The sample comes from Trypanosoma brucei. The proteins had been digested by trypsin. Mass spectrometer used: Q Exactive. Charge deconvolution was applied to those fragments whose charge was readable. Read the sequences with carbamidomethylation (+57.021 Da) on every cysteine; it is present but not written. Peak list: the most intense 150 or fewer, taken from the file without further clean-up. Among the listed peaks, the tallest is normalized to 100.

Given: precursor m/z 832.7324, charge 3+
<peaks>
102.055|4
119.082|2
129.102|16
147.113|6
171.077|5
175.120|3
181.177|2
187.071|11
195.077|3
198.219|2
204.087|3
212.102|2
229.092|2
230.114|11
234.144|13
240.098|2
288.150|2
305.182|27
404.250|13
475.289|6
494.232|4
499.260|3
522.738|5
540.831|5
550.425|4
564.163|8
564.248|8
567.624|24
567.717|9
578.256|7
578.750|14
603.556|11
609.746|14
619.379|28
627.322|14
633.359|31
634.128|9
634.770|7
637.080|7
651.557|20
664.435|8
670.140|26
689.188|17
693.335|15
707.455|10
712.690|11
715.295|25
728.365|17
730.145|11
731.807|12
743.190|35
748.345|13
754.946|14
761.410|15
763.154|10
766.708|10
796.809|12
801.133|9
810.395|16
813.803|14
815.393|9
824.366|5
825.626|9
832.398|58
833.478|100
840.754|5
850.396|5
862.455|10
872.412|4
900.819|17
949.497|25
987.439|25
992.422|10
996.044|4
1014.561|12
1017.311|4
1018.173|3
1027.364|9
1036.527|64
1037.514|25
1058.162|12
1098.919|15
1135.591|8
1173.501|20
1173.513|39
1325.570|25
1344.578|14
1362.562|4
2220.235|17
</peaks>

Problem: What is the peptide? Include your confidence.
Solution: KGANQQTSGDGESTVSSTQGTAVASK
Estimated probability: 99%

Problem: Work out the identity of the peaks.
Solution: {"102.055": "Imm-E", "129.102": "y1-H2O", "147.113": "y1", "212.102": "internal-GTA-H2O", "230.114": "internal-GTA", "234.144": "y2", "288.150": "y3-NH3", "305.182": "y3", "404.250": "y4", "475.289": "y5", "494.232": "b10++", "499.260": "b5", "522.738": "b11++", "578.256": "b12-H2O++", "578.750": "b12-NH3++", "627.322": "b6", "633.359": "y7", "728.365": "b7", "761.410": "y8", "815.393": "b8", "862.455": "y9", "872.412": "b9", "949.497": "y10", "987.439": "b10", "1036.527": "y11", "1135.591": "y12", "1173.513": "b12", "1344.578": "b14-NH3"}

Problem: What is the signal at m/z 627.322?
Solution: Identity of m/z 627.322: b6 - the first 6 residues (KGANQQ), charge 1+.

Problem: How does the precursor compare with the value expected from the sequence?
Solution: The error is +0.7 ppm relative to the theoretical m/z of 832.7318.

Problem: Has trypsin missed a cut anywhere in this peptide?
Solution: Missed cleavage count: 1; located after K1.

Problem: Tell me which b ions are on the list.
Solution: b5, b6, b7, b8, b9, b10, b11 and b12.